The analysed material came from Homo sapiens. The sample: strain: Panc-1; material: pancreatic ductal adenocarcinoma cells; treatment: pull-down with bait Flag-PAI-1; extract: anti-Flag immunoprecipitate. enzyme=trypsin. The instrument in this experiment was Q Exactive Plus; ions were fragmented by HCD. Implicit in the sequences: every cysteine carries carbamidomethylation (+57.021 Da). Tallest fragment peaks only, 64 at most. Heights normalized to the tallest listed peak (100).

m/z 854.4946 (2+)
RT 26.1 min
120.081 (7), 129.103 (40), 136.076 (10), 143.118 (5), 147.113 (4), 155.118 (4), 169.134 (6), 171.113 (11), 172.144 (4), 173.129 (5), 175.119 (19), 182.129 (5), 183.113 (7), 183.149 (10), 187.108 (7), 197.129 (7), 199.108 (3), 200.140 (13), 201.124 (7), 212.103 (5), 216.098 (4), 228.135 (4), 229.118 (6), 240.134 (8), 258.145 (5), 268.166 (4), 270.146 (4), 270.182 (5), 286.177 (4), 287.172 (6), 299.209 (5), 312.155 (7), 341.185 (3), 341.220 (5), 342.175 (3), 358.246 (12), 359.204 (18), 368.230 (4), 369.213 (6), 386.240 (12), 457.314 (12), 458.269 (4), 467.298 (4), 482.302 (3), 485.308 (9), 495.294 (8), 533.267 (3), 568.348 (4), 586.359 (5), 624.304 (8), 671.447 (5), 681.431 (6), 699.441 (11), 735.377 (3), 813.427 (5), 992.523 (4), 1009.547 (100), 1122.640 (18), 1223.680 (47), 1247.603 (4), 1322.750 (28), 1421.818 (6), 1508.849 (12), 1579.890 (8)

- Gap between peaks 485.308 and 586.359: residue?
  Peak-to-peak difference 101.051; matches threonine (T), residue mass 101.048.

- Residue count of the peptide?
  Peptide length = 15 residues.

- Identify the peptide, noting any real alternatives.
  1. KASVVTLPVYLNFTR (prob. 0.99)

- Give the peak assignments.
  120.081: imm(F)
136.076: imm(Y)
169.134: PV-CO internal
172.144: a(2)
173.129: VT-CO internal
175.119: y(1)
182.129: b(2)-H2O
183.113: b(2)-NH3
187.108: SV internal
197.129: PV internal
200.140: b(2)
201.124: VT internal
228.135: LN internal
240.134: ASV-H2O internal
258.145: ASV internal
268.166: SVV-H2O internal
270.146: b(3)-NH3
286.177: SVV internal
287.172: b(3)
341.220: b(7)-H2O++
358.246: a(4)
368.230: b(4)-H2O
369.213: b(4)-NH3
386.240: b(4)
457.314: a(5)
467.298: b(5)-H2O
485.308: b(5)
568.348: b(6)-H2O
586.359: b(6)
671.447: a(7)
681.431: b(7)-H2O
699.441: b(7)
813.427: y(6)
992.523: y(8)-NH3
1009.547: y(8)
1122.640: y(9)
1223.680: y(10)
1322.750: y(11)
1421.818: y(12)
1508.849: y(13)
1579.890: y(14)

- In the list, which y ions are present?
  y1, y6, y8, y9, y10, y11, y12, y13 and y14.

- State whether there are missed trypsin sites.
  Uncut after K1; total 1.

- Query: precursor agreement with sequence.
  The deviation from the calculated m/z of 854.4932 is +1.6 ppm.

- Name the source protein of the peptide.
  Cytoplasmic dynein 1 heavy chain 1 (DYNC1H1, Q14204), residues 4601 to 4615.